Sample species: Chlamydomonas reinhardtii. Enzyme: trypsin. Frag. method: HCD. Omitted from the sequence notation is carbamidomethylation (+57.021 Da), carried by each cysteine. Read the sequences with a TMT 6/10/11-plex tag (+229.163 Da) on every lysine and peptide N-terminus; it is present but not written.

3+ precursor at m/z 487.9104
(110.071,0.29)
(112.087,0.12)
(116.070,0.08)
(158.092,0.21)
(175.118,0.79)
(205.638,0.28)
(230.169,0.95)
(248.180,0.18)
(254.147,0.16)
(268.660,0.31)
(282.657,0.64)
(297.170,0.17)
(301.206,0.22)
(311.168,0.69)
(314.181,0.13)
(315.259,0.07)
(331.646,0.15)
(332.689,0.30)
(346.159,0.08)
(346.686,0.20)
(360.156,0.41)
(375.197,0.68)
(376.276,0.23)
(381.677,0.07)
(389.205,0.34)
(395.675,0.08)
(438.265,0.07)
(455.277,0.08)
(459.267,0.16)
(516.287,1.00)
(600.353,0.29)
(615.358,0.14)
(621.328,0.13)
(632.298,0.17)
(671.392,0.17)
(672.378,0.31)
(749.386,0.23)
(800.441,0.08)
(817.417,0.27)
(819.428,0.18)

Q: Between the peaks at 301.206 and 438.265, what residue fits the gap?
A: Gap of 137.059 observed, consistent with residue mass 137.059 for histidine (H).

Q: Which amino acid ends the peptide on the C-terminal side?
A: Arginine, written R.

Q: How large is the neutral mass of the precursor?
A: 1460.709 Da, obtained as 3 × (m/z − 1.00728).

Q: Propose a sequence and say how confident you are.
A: AHS[Phospho]GGAGVGGGGLR (0.99)

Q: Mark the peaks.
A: 175.118: y1, 459.267: y5, 516.287: y6, 615.358: y7, 672.378: y8, 800.441: y10, 301.206: b1, 438.265: b2, 331.646: b4²⁺, 360.156: b5²⁺, 395.675: b6²⁺, 158.092: y1-NH3, 254.147: b3-H3PO4²⁺, 282.657: b4-H3PO4²⁺, 621.328: b5-H3PO4, 311.168: b5-H3PO4²⁺, 346.686: b6-H3PO4²⁺, 749.386: b7-H3PO4, 375.197: b7-H3PO4²⁺, 110.071: imm. H, 112.087: imm. R-NH3, 230.169: cleaved tag

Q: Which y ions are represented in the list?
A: y1, y5, y6, y7, y8 and y10.

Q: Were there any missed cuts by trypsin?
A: No missed cleavages.

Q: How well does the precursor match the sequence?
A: Referenced to the computed m/z of 487.9102, the error is +0.4 ppm.